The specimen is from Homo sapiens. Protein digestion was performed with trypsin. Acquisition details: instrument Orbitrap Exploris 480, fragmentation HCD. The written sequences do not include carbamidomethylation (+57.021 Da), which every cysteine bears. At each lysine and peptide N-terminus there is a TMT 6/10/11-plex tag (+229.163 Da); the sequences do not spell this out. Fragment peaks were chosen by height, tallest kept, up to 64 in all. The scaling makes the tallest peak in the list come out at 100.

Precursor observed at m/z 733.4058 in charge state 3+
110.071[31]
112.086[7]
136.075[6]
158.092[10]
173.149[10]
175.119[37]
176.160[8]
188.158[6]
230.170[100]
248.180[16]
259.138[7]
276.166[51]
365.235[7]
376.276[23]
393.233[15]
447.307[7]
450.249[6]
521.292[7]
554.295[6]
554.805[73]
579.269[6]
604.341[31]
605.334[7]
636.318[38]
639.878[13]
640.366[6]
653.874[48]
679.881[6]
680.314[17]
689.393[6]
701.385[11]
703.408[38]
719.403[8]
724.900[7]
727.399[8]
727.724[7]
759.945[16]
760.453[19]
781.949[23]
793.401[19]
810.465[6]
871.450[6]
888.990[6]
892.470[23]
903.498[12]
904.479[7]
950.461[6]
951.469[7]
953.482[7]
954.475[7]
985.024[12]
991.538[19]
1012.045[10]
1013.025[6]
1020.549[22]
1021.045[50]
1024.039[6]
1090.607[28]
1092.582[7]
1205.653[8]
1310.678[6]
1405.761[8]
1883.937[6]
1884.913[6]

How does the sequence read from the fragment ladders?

Neutral mass 2197.196 Da (precursor m/z 733.4058, 3+).

Start at 19.018 (water plus a proton) and follow the y series from the C-terminus:
y1 175.119: +156.101 = R
y2 276.166: +101.047 = T
y? 579.269: +303.103 = a gap of unknown composition
y? 680.314: +101.045 = T
y? 793.401: +113.087 = L/I
y? 892.470: +99.069 = V
y? 991.538: +99.068 = V
y? 1090.607: +99.069 = V
The last y ion falls 1107.60 short of MH+, which corresponds to a gap of unknown composition

In the b series, reading runs from the N-terminus and begins at a proton (1.007):
b1 393.233: +392.226 = Y with the terminal +229.16
b2 450.249: +57.016 = G
b3 521.292: +71.043 = A
b4 636.318: +115.026 = D

Between the cleavages of b 636.318 and y 1090.607, by the precursor mass: 472.29 = a mass that would fit D + K(+229.16)

Putting the steps together: YGAD<472.29>VVVLT<303.103>TR. This is not a full sequence. Mass does not tell L from I, so L stands for either.

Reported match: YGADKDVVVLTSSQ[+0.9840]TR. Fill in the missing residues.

Gap 472.29 -> K[+229.1629]D (472.285)
Gap 303.103 -> SSQ[+0.9840] (303.107)
Its calculated mass is 2197.200 Da, and the precursor gives 2197.196.

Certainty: 98%
Identified fragments:
y1: 175.119
y2: 276.166
y5: 579.269
y6: 680.314
y7: 793.401
y8: 892.470
y9: 991.538
y10: 1090.607
y12++: 781.949
y15++: 903.498
b1: 393.233
b2: 450.249
b3: 521.292
b4: 636.318
b6++: 554.805
b7++: 604.341
b8++: 653.874
b9++: 703.408
b10++: 759.945
b11++: 810.465
y1-NH3: 158.092
y2-NH3: 259.138
b13-NH3++: 888.990
a1: 365.235
prec-H2O+++: 727.399
prec-NH3+++: 727.724
immonium R-NH3: 112.086
immonium Y: 136.075
whole tag: 230.170
b10++ isotope: 760.453